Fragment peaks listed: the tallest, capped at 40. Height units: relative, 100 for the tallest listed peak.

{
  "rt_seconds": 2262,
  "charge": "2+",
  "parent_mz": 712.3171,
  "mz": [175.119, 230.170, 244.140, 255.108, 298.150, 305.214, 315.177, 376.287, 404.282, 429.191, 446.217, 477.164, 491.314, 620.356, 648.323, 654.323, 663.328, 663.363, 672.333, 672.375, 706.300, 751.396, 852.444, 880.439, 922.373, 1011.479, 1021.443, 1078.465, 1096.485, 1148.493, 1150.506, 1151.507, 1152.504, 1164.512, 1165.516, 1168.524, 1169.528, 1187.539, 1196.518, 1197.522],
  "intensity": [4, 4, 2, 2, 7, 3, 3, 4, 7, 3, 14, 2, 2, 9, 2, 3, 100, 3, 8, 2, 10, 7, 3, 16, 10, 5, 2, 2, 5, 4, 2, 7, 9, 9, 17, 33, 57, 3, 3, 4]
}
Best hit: (tmtpro)-VSEMEMAS(ph)R (prob. 0.99)
Formula: C48[13C]7H96N13[15N]2O22PS2
Error: -0.9 ppm
Share of listed intensity explained: 51%
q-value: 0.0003
Protein's organism: Mus musculus
Measured neutral mass: 1422.620 Da
Ions assigned:
175.119 y1
244.140 y2-H3PO4
305.214 whole tag
315.177 y3-H3PO4
376.287 a1
404.282 b1
446.217 y4-H3PO4
477.164 SEME internal
491.314 b2
620.356 b3
663.328 p-H3PO4 2+
706.300 y6-H3PO4
751.396 b4
852.444 a5
880.439 b5
922.373 y8-H3PO4
1011.479 b6

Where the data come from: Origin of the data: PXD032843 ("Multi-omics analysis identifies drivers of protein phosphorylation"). The sample originates from Mus musculus. Sample conditions: strain: Collaborative Cross strains (mixed in multiplex); material: heart; treatment: fasted 6 hours; extract: Fe-NTA phosphopeptide enrichment; multiplexed samples: male and female mice of 58 Collaborative Cross strains plus pooled reference. Digested with trypsin. The method of fragmentation was HCD.